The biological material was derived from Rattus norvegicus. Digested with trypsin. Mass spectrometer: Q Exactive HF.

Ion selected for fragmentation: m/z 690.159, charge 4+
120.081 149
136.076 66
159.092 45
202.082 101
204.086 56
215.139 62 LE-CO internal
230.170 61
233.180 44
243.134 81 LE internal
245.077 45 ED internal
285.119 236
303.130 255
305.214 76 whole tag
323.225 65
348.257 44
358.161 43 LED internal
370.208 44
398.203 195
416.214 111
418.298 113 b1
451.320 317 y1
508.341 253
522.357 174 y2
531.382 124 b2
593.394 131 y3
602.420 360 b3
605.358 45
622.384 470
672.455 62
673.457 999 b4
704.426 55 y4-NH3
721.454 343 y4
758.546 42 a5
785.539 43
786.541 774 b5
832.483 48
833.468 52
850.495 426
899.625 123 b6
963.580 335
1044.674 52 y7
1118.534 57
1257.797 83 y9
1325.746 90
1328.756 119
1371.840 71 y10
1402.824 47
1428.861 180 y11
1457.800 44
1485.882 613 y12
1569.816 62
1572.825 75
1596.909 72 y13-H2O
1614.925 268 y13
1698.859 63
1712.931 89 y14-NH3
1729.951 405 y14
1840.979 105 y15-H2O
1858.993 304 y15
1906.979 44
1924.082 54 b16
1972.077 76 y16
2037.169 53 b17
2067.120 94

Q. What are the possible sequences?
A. (tmtpro)-LLAALLEDEGGNGRPLLQAAK(tmtpro)
Assignment confidence: confident